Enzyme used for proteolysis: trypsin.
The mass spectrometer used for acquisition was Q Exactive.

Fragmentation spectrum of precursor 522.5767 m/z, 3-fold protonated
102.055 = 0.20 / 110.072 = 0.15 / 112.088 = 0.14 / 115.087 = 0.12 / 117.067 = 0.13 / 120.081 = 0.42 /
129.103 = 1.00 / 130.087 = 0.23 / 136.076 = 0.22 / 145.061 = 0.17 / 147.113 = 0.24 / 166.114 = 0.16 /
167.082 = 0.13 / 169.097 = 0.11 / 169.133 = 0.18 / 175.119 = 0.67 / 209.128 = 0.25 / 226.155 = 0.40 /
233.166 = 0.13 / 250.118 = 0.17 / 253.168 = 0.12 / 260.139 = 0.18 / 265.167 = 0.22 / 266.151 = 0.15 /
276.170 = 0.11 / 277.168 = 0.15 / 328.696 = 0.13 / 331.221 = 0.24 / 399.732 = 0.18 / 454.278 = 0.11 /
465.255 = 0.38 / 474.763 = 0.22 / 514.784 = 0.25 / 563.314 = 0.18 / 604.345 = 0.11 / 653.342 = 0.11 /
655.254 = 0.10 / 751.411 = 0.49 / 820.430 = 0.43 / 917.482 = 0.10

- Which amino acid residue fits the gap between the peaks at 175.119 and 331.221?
  Observed 156.102, residue mass 156.101, matched to arginine (R).

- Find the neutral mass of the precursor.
  1564.708 Da, which is the difference m/z − 1.00728 multiplied by 3.

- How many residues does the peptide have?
  14 residues in total.

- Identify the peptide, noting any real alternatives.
  1. SGES(+79.97)PVMAAPLDRR | fairly high

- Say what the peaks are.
  immonium E (102.055), immonium R-NH3 (112.088), a(2)+ (117.067), b(2)+ (145.061), y(2)++ (166.114), y(1)+ (175.119), y(5)++ (328.696), y(2)+ (331.221), y(7)++ (399.732), y(8)++ (465.255), y(9)++ (514.784), y(10)++ (563.314)

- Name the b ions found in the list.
  b2.

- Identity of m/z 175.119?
  Ion: y(1)+. m/z: 175.119. Corresponds to the last residue (R), charge 1+.

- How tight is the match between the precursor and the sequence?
  From the calculated m/z, 522.5762, an error of +0.9 ppm follows.